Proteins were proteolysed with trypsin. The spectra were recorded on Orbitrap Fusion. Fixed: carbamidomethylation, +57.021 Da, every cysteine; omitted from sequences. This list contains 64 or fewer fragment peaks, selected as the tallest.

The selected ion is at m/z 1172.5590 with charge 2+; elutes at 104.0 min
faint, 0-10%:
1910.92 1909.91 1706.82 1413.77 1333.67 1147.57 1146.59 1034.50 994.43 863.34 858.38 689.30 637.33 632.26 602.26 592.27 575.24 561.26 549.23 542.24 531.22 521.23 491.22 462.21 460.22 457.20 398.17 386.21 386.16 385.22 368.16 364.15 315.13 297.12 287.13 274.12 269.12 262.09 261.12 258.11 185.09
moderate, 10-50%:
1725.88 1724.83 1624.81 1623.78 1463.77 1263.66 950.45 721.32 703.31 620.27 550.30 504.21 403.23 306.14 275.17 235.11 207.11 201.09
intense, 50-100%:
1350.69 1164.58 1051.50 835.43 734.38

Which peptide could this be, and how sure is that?
AYAEGGATCLSVLTDTPSFQGAK
Confidence: 99%
Other contenders: nothing close

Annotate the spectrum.
185.09 = internal-PS, 201.09 = internal-AE, 207.11 = a2, 235.11 = b2, 258.11 = internal-AEG, 262.09 = internal-TC, 274.12 = internal-CL, 275.17 = y3, 287.13 = internal-GGAT, 306.14 = b3, 315.13 = internal-AEGG, 364.15 = internal-YAE, 385.22 = y4-H2O, 386.21 = y4-NH3, 403.23 = y4, 460.22 = internal-CLSV, 521.23 = a6, 531.22 = b6-H2O, 549.23 = b6, 550.30 = y5, 592.27 = a7, 602.26 = b7-H2O, 620.27 = b7, 637.33 = y6, 703.31 = b8-H2O, 721.32 = b8, 734.38 = y7, 835.43 = y8, 863.34 = b9-H2O, 950.45 = y9, 994.43 = b10, 1034.50 = y10-NH3, 1051.50 = y10, 1146.59 = y11-H2O, 1147.57 = y11-NH3, 1164.58 = y11, 1263.66 = y12, 1333.67 = y13-NH3, 1350.69 = y13, 1463.77 = y14, 1623.78 = y15, 1706.82 = y16-H2O, 1724.83 = y16, 1909.91 = y19